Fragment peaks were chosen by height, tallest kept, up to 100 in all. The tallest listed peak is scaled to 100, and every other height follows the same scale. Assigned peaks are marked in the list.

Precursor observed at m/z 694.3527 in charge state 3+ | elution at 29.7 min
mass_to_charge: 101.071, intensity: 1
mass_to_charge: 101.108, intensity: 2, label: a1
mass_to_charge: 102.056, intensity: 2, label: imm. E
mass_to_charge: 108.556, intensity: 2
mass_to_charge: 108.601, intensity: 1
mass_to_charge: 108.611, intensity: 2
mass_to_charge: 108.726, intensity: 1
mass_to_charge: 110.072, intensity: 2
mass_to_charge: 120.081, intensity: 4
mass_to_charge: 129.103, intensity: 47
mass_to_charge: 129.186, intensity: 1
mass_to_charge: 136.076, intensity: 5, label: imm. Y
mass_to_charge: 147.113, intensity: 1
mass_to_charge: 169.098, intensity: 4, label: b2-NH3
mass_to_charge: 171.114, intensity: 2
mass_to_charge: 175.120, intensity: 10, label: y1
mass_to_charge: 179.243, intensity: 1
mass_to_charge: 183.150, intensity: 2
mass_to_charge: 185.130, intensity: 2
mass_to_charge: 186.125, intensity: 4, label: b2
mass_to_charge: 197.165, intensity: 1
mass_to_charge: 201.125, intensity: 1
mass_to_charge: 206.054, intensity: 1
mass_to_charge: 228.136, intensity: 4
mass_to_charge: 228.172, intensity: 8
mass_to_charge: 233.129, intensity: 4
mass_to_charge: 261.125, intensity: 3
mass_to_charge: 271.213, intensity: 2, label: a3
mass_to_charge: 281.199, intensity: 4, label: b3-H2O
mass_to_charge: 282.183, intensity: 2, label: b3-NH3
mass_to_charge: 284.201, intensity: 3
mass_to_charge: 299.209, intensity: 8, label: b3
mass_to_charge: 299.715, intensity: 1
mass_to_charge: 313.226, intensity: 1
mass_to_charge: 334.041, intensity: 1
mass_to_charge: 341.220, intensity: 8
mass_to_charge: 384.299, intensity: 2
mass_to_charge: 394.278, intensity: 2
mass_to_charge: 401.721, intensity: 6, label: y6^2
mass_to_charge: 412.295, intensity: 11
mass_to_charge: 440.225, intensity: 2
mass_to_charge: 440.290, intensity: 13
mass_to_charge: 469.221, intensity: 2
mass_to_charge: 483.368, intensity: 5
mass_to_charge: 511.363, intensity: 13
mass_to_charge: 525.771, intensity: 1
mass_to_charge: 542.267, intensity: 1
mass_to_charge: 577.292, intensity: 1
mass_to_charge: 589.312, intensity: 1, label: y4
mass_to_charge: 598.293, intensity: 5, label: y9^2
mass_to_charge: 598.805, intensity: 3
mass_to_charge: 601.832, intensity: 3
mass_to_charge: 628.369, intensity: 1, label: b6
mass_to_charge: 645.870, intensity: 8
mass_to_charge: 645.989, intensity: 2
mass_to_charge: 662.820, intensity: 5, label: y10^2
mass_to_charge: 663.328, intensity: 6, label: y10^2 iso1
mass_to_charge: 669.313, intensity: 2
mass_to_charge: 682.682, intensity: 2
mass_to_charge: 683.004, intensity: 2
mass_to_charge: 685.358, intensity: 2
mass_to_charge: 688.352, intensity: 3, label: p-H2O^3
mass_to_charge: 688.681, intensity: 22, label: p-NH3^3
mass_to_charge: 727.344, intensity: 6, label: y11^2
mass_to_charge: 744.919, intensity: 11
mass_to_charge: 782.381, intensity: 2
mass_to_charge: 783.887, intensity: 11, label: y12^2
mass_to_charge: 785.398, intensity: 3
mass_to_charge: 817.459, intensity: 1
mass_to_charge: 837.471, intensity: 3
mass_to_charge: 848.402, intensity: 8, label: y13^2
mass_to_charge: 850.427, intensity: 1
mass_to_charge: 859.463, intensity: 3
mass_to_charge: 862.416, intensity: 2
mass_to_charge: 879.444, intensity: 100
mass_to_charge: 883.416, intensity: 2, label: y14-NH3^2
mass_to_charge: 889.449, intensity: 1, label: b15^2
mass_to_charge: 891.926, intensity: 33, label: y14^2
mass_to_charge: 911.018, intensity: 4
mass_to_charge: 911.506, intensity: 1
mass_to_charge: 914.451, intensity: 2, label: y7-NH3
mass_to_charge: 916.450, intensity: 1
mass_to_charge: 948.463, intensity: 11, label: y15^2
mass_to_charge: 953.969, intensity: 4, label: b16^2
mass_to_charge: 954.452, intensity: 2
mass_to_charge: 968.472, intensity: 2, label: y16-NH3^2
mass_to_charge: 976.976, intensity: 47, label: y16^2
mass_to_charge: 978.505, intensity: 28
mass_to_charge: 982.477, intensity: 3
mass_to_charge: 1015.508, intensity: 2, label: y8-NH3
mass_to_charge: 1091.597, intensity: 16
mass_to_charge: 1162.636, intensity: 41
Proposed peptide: KGISELEEYTEGRVWER, probability 0.99
Modifications: none; Elemental formula: C91H141N25O31; Calculated monoisotopic mass: 2080.0225 Da; Precursor mass error: +6.6 ppm; Explained intensity: 35%; Bond coverage: 12 of 16; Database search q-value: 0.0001; Protein: DNA polymerase I (polA, A0A1M6FAG6)

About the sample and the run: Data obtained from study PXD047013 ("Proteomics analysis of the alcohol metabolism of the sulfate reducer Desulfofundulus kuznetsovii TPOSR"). organism=Desulfofundulus sp. TPOSR. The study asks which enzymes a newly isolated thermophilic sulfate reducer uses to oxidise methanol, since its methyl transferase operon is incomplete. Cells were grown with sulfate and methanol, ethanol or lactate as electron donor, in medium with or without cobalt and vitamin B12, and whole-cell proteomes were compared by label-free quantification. Proteolysis was carried out with trypsin. Note that the data were acquired on Orbitrap Exploris 480 with HCD fragmentation.